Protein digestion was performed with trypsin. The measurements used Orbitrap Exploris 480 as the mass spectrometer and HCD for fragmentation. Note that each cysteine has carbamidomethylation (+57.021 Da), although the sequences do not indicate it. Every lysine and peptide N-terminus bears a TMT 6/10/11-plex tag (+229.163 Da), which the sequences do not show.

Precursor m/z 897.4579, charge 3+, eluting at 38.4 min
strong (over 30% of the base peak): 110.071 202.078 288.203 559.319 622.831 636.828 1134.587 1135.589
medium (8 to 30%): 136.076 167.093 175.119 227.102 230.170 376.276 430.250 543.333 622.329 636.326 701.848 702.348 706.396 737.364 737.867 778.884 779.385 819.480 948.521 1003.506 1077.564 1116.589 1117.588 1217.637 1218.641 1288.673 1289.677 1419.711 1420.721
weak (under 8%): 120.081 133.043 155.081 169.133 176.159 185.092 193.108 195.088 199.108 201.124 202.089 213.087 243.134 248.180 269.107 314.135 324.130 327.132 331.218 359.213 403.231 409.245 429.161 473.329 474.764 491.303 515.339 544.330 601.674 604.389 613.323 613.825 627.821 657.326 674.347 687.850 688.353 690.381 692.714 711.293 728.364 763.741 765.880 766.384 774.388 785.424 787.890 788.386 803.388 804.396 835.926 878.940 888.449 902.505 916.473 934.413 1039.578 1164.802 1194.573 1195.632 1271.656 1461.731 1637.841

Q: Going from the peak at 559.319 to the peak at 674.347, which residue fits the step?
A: Between the peaks lies a gap of 115.028, matching asparagine (N) with deamidation, for which the residue mass is 115.027.

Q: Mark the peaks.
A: 110.071 (imm(H)), 136.076 (imm(Y)), 167.093 (internal GH-CO), 175.119 (y1+), 195.088 (internal GH), 201.124 (internal IS), 230.170 (tag ion), 243.134 (internal LE), 269.107 (internal HM), 288.203 (y2+), 324.130 (internal EGH), 331.218 (a1+), 359.213 (b1+), 403.231 (y3+), 430.250 (b2+), 515.339 (a3+), 543.333 (b3+), 559.319 (y5+), 636.326 (b9++), 636.828 (b9++ 13C), 657.326 (y6-NH3+), 674.347 (y6+), 701.848 (b10++), 702.348 (b10++ 13C), 706.396 (b4+), 728.364 (b11-H2O++), 737.364 (b11++), 778.884 (y14++), 787.890 (b12++), 803.388 (y7+), 804.396 (y7+ 13C), 819.480 (b5+), 878.940 (b14-H2O++), 916.473 (y8+), 948.521 (b6+), 1003.506 (y9+), 1077.564 (b7+), 1116.589 (y10+), 1117.588 (y10+ 13C), 1134.587 (b8+), 1135.589 (b8+ 13C), 1217.637 (y11+), 1218.641 (y11+ 13C), 1271.656 (b9+), 1288.673 (y12+), 1289.677 (y12+ 13C), 1419.711 (y13+), 1420.721 (y13+ 13C)

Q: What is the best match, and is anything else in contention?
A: EAIYLEEGHMATISLEN[Deamidated]GVDIR
Probability: 0.99
Could also be: n/a

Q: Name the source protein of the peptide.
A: Glutamine--fructose-6-phosphate aminotransferase [isomerizing] (glmS, A0A4U8VPR1, Chryseobacterium indologenes), residues 207 to 228; the same sequence is also encoded elsewhere (other genes: 1).